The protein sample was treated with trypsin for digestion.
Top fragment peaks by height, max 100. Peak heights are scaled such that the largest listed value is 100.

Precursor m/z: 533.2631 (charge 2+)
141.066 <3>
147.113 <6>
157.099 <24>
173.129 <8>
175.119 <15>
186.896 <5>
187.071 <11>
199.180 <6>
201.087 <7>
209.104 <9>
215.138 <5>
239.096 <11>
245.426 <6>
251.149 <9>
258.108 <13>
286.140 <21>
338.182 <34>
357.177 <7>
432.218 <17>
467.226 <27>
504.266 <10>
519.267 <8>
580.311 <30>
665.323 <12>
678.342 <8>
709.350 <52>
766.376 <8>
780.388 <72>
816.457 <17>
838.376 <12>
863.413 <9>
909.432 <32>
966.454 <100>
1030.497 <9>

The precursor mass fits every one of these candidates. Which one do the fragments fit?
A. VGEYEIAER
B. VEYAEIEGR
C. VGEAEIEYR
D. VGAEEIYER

C fits best.

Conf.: 99%
Matched peaks:
966.454,y8
780.388,y6
709.350,y5
338.182,y2
909.432,y7
580.311,y4
467.226,y3
157.099,b2
286.140,b3
175.119,y1
258.108,internal-GEA
187.071,internal-GE
201.087,internal-EA
357.177,b4